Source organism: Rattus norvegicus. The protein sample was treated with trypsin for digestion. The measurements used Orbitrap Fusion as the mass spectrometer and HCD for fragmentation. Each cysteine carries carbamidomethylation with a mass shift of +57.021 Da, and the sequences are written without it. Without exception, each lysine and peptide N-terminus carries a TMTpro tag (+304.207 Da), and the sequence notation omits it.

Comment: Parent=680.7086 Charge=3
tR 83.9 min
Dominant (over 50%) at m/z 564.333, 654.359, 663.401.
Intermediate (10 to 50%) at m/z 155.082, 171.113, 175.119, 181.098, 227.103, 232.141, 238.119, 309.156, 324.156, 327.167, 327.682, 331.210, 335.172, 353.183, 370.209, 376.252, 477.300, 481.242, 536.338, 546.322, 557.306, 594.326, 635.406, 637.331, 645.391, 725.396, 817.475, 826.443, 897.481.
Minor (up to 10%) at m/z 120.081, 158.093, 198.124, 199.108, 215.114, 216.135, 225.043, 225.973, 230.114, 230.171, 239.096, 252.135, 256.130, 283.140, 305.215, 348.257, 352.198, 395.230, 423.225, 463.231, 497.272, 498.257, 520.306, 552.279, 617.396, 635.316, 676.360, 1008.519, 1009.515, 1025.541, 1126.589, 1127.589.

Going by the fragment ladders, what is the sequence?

A precursor at m/z 680.7086 with charge 3+ means a neutral mass of 2039.104 Da.

y series, read from the C-terminus, starting from water plus a proton (19.018):
y1 175.119: +156.101 = R
y2 232.141: +57.022 = G
y3 331.210: +99.069 = V
y5 557.306: +226.096 = possibly E + P (order not shown)
y6 654.359: +97.053 = P
y7 725.396: +71.037 = A
y8 826.443: +101.047 = T
y9 897.481: +71.038 = A
y10 1025.541: +128.060 = Q
y11 1126.589: +101.048 = T
Interval from the last y ion to the full peptide (MH+): 913.52 = a stretch of undetermined residues

Reading from the N-terminal end, the b series starts at a proton (1.007):
b1 376.252: +375.245 = A with the terminal +304.21
b2 477.300: +101.048 = T
b3 564.333: +87.033 = S
b4 663.401: +99.068 = V
b6 817.475: +154.074 = possibly G + P (order not shown)

Given the precursor mass, the b ion at 817.475 and the y ion at 1126.589 break bonds that are 97.05 apart: P

Result: ATSV{154.074}PTQATAP{226.096}VGR, incomplete where a mass is shown.

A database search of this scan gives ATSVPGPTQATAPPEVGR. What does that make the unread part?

PG accounts for the 154.074 gap (calc. 154.074).
PE accounts for the 226.096 gap (calc. 226.095).
Whole peptide: calculated 2039.097 Da, measured 2039.104.

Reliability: confident, 99%
Assigned peaks: 155.08: int(PG), 158.09: y1-NH3, 171.11: int(PT-CO), 175.12: y1, 181.10: int(PT-H2O), 199.11: int(PT), 215.11: y2-NH3, 227.10: int(PE), 230.11: int(TQ), 232.14: y2, 238.12: int(GPT-H2O), 252.14: int(PGP), 256.13: int(GPT), 305.22: tag ion, 309.16: int(PTQ-H2O), 324.16: int(PPE), 327.17: int(PTQ), 327.68: y6(2+), 331.21: y3, 348.26: a1, 353.18: int(PGPT), 376.25: b1, 423.23: int(PPEV), 477.30: b2, 481.24: int(PGPTQ), 536.34: a3, 546.32: b3-H2O, 552.28: int(PGPTQA), 557.31: y5, 564.33: b3, 635.41: a4, 637.33: y6-NH3, 645.39: b4-H2O, 654.36: y6, 663.40: b4, 725.40: y7, 817.48: b6, 826.44: y8, 897.48: y9, 1008.52: y10-NH3, 1025.54: y10, 1126.59: y11